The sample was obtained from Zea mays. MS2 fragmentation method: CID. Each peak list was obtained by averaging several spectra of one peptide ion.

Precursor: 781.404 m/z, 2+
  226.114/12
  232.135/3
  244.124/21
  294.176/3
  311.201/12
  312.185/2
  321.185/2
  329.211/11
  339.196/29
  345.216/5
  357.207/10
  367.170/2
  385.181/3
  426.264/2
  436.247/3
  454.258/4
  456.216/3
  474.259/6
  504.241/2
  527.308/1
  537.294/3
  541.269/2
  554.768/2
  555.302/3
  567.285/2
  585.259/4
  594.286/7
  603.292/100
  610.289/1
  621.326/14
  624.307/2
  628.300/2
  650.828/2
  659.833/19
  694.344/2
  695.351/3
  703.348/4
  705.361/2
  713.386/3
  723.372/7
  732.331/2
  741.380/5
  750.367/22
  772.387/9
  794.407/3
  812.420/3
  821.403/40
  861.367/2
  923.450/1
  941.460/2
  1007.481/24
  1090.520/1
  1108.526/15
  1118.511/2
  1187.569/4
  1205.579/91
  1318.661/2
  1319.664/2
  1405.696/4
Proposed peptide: GVSLPTWAEFELGR
Confidence: 99%
Alternatives: none found
Backbone bonds with an ion: 11 of 13; Order not fixed by the main ion series: G1-V2, G13-R14
Interpreted peaks:
232.135 → y2 +GR
345.216 → y3 +L
474.259 → y4 +E
621.326 → y5 +F
750.367 → y6 +E
821.403 → y7 +A
1007.481 → y8 +W
504.241 → y8^2
1108.526 → y9 +T
554.768 → y9^2
1205.579 → y10 +P
603.292 → y10^2
1318.661 → y11 +L
659.833 → y11^2
1405.696 → y12 +S
703.348 → y12^2
244.124 → b3 +GVS
357.207 → b4 +L
454.258 → b5 +P
555.302 → b6 +T
741.380 → b7 +W
812.420 → b8 +A
941.460 → b9 +E
1090.520 → y9-H2O
1187.569 → y10-H2O
594.286 → y10-H2O^2
650.828 → y11-H2O^2
694.344 → y12-H2O^2
226.114 → b3-H2O
339.196 → b4-H2O
436.247 → b5-H2O
537.294 → b6-H2O
723.372 → b7-H2O
794.407 → b8-H2O
923.450 → b9-H2O
329.211 → a4
426.264 → a5
527.308 → a6
713.386 → a7
772.387 → parent-H2O^2
294.176 → int. LPT-H2O
312.185 → int. LPT
367.170 → int. PTW-H2O
385.181 → int. PTW
456.216 → int. PTWA
585.259 → int. PTWAE
732.331 → int. PTWAEF
1319.664 → y11 isotope